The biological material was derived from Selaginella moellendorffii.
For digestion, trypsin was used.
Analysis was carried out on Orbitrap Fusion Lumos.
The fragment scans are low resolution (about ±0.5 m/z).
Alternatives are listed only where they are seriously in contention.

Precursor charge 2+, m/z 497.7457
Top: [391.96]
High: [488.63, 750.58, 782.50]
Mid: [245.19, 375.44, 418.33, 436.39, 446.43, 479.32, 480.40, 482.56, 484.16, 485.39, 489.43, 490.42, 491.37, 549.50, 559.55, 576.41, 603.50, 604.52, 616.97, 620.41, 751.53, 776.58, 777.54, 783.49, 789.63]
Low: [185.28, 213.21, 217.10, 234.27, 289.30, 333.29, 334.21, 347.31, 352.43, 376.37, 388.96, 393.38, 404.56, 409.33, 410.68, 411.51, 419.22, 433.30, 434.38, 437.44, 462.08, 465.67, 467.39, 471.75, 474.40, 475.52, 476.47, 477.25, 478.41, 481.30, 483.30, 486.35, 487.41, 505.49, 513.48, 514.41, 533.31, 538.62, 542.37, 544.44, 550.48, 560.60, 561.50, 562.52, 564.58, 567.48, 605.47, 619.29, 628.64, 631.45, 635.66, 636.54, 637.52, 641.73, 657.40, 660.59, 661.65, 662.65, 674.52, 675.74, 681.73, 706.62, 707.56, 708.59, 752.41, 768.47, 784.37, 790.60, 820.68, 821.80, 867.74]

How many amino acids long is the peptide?
Length: 8 residues.

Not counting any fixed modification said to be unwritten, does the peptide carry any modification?
No modifications to list.

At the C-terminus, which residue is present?
R, that is, arginine.

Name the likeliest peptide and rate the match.
DEFLDSLR
Estimated confidence: 98%

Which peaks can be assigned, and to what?
y3 375.44; y4 490.42; y5 603.50; y6 750.58; b2 245.19; b5 620.41; b4-H2O 487.41; prec-H2O²⁺ 488.63; y3 isotope 376.37; y4 isotope 491.37; y5 isotope 604.52; y6 isotope 751.53